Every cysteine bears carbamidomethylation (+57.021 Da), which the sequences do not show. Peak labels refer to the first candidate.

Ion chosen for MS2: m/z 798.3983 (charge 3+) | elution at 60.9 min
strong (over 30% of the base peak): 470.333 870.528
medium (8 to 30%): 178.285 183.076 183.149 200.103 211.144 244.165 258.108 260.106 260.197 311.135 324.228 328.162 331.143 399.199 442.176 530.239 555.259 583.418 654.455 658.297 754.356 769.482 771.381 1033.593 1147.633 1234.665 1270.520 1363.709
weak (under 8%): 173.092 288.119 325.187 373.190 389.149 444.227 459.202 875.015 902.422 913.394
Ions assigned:
260.197 → y2+ +LK
470.333 → y4+ +PL
583.418 → y5+ +L
654.455 → y6+ +A
769.482 → y7+ +D
870.528 → y8+ +T
1033.593 → y9+ +Y
1147.633 → y10+ +N
1234.665 → y11+ +S
1363.709 → y12+ +E
200.103 → b2+ +AQ
328.162 → b3+ +Q
399.199 → b4+ +A
530.239 → b5+ +M
658.297 → b6+ +Q
771.381 → b7+ +L
902.422 → b8+ +M
183.076 → b2-NH3+
311.135 → b3-NH3+
754.356 → b7-NH3+
183.149 → internal LP-CO
211.144 → internal LP
258.108 → internal QE
260.106 → internal MQ
288.119 → internal TDA
324.228 → internal LPL
331.143 → internal QAM
373.190 → internal MQL
389.149 → internal MQE
444.227 → internal AMQL
459.202 → internal QQAM
What it could be:
1. AQQAMQLMQESNYTDALPLLK, probability 0.99
Molecular formula: C103H169N27O34S2
Monoisotopic mass: 2392.1767 Da
Mass error: -1.5 ppm
Backbone bonds with an ion: 17 of 20
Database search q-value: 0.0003
Protein's organism: Escherichia coli
Precursor neutral mass: 2392.173 Da
Residues whose order the peaks leave open: A1-Q2, P18-L19, L20-K21

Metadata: Taxon: Escherichia coli. The sample: run type: fraction series; strain: K12; material: affinity pull-down eluate from cell lysate; genotype: SPA-tagged nusG; treatment: anti-FLAG pull-down, bait NusG; extract: sulfo-SDA crosslinked tryptic peptides, peptide size exclusion fraction; fraction: SEC fraction 07. The digesting enzyme was trypsin. The data come from Orbitrap Fusion Lumos.